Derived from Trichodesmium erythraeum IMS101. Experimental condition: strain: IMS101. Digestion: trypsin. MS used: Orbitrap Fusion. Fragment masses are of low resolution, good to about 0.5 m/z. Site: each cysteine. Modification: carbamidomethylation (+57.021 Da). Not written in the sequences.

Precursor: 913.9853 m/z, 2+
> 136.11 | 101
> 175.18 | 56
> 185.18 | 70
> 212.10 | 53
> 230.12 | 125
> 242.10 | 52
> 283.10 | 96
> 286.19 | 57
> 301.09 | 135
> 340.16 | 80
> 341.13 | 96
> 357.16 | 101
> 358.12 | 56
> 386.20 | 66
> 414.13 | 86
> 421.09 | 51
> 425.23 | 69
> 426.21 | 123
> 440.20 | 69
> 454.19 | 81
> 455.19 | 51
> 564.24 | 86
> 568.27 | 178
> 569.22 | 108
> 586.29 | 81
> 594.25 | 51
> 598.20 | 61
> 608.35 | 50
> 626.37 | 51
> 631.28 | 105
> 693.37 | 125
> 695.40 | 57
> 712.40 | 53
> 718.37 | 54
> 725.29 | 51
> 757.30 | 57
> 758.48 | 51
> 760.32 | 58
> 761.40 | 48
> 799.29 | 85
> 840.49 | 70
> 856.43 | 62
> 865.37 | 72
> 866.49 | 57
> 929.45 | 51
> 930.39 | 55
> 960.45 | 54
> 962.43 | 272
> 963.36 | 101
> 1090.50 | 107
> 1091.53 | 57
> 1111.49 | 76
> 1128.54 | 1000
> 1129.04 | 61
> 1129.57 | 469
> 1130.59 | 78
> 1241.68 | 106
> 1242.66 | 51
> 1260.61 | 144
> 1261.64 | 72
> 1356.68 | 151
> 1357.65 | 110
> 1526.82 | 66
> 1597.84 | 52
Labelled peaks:
  175.18 y1 +R
  631.28 y6
  760.32 y7 +E
  960.45 y9 +TV
  1128.54 y11 +PA
  1241.68 y12 +I
  1356.68 y13 +D
  1526.82 y15 +GI
  1597.84 y16 +A
  799.29 y16 2+
  230.12 b2 +QT
  301.09 b3 +A
  358.12 b4 +G
  586.29 b6 +ID
  286.19 y3-NH3
  386.20 y4-H2O
  1111.49 y11-NH3
  212.10 b2-H2O
  283.10 b3-H2O
  340.16 b4-H2O
  341.13 b4-NH3
  454.19 b5-NH3
  568.27 b6-H2O
  1242.66 y12 isotope
  1357.65 y13 isotope
Candidates:
#1 QTAGIDIPATVENLTAGR: 99%
Calculated monoisotopic mass: 1825.9534 Da; Precursor error: +1.5 ppm; Share of listed intensity explained: 47%; Backbone bonds with an ion: 10 of 17; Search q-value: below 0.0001; From protein: Band 7 protein (Tery_0313, Q119N5); Species: Trichodesmium erythraeum; Precursor neutral mass: 1825.956 Da